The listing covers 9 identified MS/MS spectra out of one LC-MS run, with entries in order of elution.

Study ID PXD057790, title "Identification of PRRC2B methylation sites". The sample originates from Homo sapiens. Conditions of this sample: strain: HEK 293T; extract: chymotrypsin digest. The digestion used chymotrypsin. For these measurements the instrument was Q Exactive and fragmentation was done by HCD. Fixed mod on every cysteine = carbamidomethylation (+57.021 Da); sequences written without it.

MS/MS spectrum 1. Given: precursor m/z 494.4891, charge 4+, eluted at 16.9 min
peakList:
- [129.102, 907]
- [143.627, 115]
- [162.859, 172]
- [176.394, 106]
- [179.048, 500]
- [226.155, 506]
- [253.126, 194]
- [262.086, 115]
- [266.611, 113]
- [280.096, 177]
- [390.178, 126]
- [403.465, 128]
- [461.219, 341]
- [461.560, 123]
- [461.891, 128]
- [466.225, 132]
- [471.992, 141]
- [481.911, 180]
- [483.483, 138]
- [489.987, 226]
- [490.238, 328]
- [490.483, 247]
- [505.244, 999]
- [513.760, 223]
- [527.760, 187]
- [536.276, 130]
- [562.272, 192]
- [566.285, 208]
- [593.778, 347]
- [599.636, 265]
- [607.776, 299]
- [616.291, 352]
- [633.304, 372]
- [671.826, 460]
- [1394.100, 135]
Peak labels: y1 +C at 179.048, y2 +T at 280.096, y4 +PK at 505.244, y4²⁺ at 253.126, y6 +GA at 633.304, y8²⁺ +CK at 461.219, y16³⁺ at 616.291, b9²⁺ at 527.760, b10²⁺ +C at 607.776, b11²⁺ +K at 671.826, b16³⁺ at 599.636, y2-H2O at 262.086, y3-H2O at 390.178, prec-H2O⁴⁺ at 489.987, prec-NH3⁴⁺ at 490.238, internal-PK at 226.155
Possible identities:
- QQGRRNENACKGAPKTC (prob. 0.90)
Formula: C76H131N31O27S2
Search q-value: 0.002

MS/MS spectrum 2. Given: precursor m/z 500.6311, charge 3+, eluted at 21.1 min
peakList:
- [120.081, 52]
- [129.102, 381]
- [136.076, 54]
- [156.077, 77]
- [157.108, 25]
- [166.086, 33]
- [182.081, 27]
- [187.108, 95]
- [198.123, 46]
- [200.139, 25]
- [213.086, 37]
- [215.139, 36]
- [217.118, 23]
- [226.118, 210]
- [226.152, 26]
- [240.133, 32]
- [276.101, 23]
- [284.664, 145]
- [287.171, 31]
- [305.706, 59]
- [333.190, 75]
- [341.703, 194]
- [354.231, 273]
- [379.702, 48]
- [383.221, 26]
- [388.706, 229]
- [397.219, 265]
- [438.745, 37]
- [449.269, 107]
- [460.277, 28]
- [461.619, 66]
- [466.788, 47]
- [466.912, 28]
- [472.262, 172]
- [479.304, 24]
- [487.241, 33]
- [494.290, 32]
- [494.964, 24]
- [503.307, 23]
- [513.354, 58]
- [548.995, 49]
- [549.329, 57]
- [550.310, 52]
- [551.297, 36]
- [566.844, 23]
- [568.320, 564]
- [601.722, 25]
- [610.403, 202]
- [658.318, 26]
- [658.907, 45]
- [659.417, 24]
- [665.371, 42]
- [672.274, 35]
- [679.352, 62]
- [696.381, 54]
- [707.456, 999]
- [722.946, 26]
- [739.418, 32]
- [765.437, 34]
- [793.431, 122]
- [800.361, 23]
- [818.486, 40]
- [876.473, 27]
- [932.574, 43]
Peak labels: y4 at 513.354, y5 +P at 610.403, y5²⁺ at 305.706, y6 +P at 707.456, y6²⁺ at 354.231, y8 +PQ at 932.574, y8²⁺ at 466.788, b5 at 568.320, b5²⁺ at 284.664, b6 +P at 665.371, b6²⁺ at 333.190, b7 +Q at 793.431, b7²⁺ at 397.219, y3-NH3²⁺ at 200.139, y7-NH3 at 818.486, b5-H2O at 550.310, b5-NH3 at 551.297, b7-NH3²⁺ at 388.706, a7 at 765.437, internal-PQ-CO at 198.123, internal-PD at 213.086, internal-PQ at 226.118
Possible identities:
- RKAPDPQPPPRKL (prob. 0.90)
Formula: C67H114N22O17
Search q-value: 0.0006

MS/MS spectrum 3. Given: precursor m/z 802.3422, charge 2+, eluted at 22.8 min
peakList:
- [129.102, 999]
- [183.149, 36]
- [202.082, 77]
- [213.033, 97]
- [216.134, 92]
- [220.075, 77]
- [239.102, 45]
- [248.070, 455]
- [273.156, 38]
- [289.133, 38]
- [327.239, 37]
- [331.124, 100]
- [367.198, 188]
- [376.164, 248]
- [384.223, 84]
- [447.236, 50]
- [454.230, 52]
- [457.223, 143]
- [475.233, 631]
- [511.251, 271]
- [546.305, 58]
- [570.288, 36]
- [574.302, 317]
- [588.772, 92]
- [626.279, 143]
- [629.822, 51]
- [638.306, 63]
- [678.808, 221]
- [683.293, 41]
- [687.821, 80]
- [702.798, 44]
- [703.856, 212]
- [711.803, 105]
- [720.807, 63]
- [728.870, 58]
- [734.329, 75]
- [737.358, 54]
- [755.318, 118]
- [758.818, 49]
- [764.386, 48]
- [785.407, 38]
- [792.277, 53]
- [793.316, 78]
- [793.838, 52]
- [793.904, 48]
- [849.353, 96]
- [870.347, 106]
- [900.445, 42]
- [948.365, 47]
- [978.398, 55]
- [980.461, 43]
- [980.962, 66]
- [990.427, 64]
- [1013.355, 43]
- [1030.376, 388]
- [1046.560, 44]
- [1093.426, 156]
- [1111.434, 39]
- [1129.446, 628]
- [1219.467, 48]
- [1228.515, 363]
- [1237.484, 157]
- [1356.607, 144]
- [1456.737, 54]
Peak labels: y2 +GY at 239.102, y3 +K at 367.198, y4 +S at 454.230, y5 +G at 511.251, y6 +N[+0.9840] at 626.279, y7 +E at 755.318, y8 +D at 870.347, y9 +C at 1030.376, y10 +V at 1129.446, y11 +V at 1228.515, y12 +K at 1356.607, y12²⁺ at 678.808, y13²⁺ +C at 758.818, b2 +SC at 248.070, b3 +K at 376.164, b4 +V at 475.233, b5 +V at 574.302, b6 +C at 734.329, b7 +D at 849.353, b8 +E at 978.398, b9 +N[+0.9840] at 1093.426, b11 +GS at 1237.484, b12²⁺ +K at 683.293, b13²⁺ +G at 711.803, y9-NH3 at 1013.355, y10-H2O at 1111.434, b4-H2O at 457.223, b11-H2O at 1219.467, b13-H2O²⁺ at 702.798, a2 at 220.075, a4 at 447.236, a5 at 546.305, internal-SK at 216.134, internal-GSK at 273.156, internal-CK at 289.133, internal-KVV at 327.239
Possible identities:
- SCKVVCDEN[+0.9840]GSKGY (prob. 0.99)
Formula: C64H102N18O26S2
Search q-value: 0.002

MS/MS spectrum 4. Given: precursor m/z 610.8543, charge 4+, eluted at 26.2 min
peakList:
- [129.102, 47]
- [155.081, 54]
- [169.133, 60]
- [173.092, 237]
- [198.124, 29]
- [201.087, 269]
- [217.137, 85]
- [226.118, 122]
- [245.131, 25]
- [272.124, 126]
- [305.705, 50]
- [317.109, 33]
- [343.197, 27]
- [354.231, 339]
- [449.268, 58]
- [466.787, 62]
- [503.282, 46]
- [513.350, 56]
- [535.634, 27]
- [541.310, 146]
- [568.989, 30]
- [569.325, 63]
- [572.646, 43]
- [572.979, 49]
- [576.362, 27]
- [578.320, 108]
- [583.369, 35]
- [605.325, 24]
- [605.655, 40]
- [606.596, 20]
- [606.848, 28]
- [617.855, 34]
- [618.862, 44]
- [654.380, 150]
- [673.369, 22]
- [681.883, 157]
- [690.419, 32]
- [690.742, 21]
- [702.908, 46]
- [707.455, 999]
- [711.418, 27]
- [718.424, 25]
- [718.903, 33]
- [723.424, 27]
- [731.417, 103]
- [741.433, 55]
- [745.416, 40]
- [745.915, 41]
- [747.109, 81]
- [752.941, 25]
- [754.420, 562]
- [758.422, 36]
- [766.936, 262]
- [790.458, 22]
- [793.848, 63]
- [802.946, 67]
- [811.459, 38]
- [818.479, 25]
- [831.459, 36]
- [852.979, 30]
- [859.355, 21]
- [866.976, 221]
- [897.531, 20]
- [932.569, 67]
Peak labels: y4 at 513.350, y5²⁺ +P at 305.705, y6 +P at 707.455, y6²⁺ at 354.231, y8 +PQ at 932.569, y8²⁺ at 466.787, y20³⁺ at 723.424, y21³⁺ +A at 747.109, b2 +AE at 201.087, b3 +A at 272.124, b15²⁺ at 754.420, b15³⁺ at 503.282, b16²⁺ +P at 802.946, b16³⁺ at 535.634, b17²⁺ +Q at 866.976, b17³⁺ at 578.320, y13-H2O²⁺ at 741.433, b15-H2O²⁺ at 745.416, a2 at 173.092, internal-PQ-CO at 198.124, internal-PQ at 226.118, internal-PPPRK at 576.362, b15-H2O²⁺ isotope at 745.915
Possible identities:
- AEAVGASRVVRKAPDPQPPPRKL at M+1 (prob. 0.90)
Formula: C107H183N35O30
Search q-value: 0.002

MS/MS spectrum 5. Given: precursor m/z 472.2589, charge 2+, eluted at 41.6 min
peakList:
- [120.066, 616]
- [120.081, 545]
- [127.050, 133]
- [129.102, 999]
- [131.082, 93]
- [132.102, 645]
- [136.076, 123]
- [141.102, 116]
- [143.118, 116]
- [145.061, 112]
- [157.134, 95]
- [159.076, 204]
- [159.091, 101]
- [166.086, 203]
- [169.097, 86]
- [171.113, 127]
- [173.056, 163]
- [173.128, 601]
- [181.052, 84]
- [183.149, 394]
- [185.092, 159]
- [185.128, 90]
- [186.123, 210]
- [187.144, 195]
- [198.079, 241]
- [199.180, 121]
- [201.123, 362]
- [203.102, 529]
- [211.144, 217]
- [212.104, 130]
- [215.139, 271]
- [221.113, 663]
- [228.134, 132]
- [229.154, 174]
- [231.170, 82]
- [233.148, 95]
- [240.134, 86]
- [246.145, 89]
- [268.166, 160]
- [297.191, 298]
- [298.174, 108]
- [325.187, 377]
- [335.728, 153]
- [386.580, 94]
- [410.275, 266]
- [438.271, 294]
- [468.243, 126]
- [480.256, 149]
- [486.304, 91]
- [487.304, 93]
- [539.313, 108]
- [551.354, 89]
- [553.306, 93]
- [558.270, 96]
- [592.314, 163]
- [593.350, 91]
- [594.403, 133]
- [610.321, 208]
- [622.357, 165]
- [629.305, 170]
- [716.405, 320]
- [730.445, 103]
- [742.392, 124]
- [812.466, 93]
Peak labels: y1 +T at 120.066, y2 +T at 221.113, b2 +PA at 169.097, b3 +V at 268.166, b4 +G at 325.187, b5 +I at 438.271, y2-H2O at 203.102, a2 at 141.102, a4 at 297.191, a5 at 410.275, internal-AVG at 228.134
Possible identities:
- PAVGIDLGTT (prob. 0.90)
Formula: C41H70N10O15

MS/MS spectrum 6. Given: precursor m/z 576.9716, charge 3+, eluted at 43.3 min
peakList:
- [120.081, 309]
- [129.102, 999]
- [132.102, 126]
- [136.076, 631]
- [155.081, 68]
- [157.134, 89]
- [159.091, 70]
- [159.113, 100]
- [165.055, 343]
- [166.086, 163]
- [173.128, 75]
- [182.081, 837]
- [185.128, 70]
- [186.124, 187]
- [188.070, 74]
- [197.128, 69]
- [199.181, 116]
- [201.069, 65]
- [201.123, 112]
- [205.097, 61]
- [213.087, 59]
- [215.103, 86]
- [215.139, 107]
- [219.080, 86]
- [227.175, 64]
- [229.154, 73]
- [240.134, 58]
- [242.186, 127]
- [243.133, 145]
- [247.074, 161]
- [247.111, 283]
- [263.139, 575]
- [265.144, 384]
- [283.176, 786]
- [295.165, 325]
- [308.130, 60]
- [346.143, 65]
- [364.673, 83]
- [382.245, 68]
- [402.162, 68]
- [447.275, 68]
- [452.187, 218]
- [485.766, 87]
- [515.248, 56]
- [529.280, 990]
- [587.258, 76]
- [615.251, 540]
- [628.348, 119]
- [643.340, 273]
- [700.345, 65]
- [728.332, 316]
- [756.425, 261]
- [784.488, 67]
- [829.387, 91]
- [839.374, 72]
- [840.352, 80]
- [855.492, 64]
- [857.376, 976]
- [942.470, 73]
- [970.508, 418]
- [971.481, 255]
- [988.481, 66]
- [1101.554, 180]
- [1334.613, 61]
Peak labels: y2 +PM at 247.111, y5 +PGK at 529.280, y5²⁺ at 265.144, y6 +V at 628.348, b2 +LK at 242.186, b7 at 643.340, b8 +I at 756.425, b9 +V at 855.492, b10²⁺ +D at 485.766, b11 +M at 1101.554, internal-PGK at 283.176, internal-VDM at 346.143, internal-VPGK at 382.245
Possible identities:
- LKSGDAAIVDMVPGKPM (prob. 0.99)
Formula: C75H129N19O23S2
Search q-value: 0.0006

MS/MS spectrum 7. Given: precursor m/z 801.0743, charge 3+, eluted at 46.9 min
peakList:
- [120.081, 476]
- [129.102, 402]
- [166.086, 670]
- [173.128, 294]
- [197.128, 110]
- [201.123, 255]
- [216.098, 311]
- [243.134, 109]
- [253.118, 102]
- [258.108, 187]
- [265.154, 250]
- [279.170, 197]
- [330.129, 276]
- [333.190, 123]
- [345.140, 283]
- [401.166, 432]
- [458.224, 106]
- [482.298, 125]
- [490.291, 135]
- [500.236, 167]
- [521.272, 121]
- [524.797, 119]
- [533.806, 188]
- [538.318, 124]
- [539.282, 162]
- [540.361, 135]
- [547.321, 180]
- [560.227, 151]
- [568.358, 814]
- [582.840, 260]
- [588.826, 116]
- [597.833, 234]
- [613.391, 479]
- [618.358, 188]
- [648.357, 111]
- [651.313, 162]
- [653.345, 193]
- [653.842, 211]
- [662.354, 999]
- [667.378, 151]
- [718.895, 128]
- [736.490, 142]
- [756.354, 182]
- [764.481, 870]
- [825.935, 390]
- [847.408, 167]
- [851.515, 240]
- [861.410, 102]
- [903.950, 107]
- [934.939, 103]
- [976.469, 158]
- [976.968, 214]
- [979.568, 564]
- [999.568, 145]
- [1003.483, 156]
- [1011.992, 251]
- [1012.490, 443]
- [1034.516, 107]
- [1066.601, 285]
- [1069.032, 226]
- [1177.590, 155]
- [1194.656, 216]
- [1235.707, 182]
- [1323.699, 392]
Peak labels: y1 +F at 166.086, y2 +V at 265.154, b2 +SL at 201.123, b6 at 651.313, b11 at 1177.590, b12²⁺ +K at 653.345, b19²⁺ at 976.469, b20²⁺ +A at 1011.992, b20-NH3²⁺ at 1003.483, a2 at 173.128, imm. F at 120.081, b12²⁺ isotope at 653.842, b19²⁺ isotope at 976.968, b20²⁺ isotope at 1012.490
Possible identities:
- SLEPSHIGDLQKADTSSQGALVF at M+1 (prob. 0.90)
Formula: C104H166N28O37
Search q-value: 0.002

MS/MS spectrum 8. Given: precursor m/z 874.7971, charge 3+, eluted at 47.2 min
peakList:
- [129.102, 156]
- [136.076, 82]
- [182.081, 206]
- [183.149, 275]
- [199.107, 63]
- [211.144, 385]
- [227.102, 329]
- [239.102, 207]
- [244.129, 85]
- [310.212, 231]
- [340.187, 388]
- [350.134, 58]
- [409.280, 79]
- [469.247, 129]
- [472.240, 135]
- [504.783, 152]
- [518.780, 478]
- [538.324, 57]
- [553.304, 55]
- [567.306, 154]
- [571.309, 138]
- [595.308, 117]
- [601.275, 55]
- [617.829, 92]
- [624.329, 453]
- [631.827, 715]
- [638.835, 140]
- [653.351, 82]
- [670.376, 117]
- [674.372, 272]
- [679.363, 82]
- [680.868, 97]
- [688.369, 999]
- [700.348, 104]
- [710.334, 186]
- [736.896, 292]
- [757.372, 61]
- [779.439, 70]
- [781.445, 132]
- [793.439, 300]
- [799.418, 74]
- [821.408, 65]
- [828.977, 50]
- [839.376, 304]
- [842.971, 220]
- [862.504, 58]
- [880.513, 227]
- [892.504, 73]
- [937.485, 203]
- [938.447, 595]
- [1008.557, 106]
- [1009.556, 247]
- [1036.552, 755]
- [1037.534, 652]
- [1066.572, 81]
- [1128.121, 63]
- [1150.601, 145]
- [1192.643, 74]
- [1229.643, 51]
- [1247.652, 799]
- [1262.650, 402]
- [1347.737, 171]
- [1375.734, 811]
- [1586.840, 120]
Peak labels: y1 +Y at 182.081, y2 +G at 239.102, y5 +KVE at 595.308, y6 +D at 710.334, y7 +E at 839.376, y8 +V at 938.447, y10 +LV at 1150.601, y11 +P at 1247.652, y11²⁺ at 624.329, y12²⁺ +L at 680.868, y14 +PE at 1586.840, b8 at 937.485, b8²⁺ at 469.247, b9 +V at 1036.552, b9²⁺ at 518.780, b10²⁺ +P at 567.306, b11 +E at 1262.650, b11²⁺ at 631.827, b12 +L at 1375.734, b12²⁺ at 688.369, b13²⁺ +P at 736.896, b14²⁺ +L at 793.439, b15²⁺ +V at 842.971, b16²⁺ +V at 892.504, b20²⁺ at 1128.121, b21²⁺ +E at 1192.643, y3-H2O at 350.134, y11-H2O at 1229.643, b2-NH3 at 199.107, b12-H2O²⁺ at 679.363, a9 at 1008.557, a12 at 1347.737, internal-LP-CO at 183.149, internal-LP at 211.144, internal-PE at 227.102, internal-DK at 244.129, internal-PLV at 310.212, internal-PEL at 340.187, internal-PLVV at 409.280, internal-VEDK at 472.240, internal-PLVVE at 538.324, internal-PLVVED at 653.351, imm. Y at 136.076
Possible identities:
- SKGHRIEEVPELPLVVEDKVEGY (prob. 0.99)
Formula: C117H188N30O38
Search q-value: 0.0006

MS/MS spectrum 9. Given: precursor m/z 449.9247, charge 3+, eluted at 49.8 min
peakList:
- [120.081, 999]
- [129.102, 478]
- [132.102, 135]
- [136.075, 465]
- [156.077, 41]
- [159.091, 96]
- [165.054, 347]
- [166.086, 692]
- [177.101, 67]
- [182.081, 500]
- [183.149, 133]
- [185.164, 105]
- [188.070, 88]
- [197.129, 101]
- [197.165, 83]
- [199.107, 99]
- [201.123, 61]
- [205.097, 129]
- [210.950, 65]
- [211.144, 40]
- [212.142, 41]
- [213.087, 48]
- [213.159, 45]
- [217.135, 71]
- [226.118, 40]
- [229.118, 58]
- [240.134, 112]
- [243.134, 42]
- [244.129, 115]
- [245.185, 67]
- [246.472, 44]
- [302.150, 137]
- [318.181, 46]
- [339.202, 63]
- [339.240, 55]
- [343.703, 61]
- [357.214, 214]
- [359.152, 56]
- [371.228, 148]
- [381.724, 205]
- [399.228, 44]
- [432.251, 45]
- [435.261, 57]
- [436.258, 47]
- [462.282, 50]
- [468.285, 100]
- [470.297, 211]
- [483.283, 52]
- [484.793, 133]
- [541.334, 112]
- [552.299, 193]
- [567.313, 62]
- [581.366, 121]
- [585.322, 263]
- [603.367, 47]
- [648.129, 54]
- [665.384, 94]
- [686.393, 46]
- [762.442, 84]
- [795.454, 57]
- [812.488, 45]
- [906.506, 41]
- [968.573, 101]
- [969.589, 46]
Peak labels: y1 +Y at 182.081, y4 +KEL at 552.299, y5 +I at 665.384, y6 +P at 762.442, y6²⁺ at 381.724, b2 +KD at 244.129, b3 +L at 357.214, b4 +L at 470.297, b5 +D at 585.322, b7 +PI at 795.454, b8²⁺ +K at 462.282, b2-H2O at 226.118, b3-H2O at 339.202, b5-H2O at 567.313, internal-PIK at 339.240, internal-IKE at 371.228, internal-PIKE at 468.285, internal-PIKEL at 581.366, imm. Y at 136.075
Possible identities:
- KDLLDPIKELY at M+1 (prob. 0.99)
Formula: C63H103N13O19
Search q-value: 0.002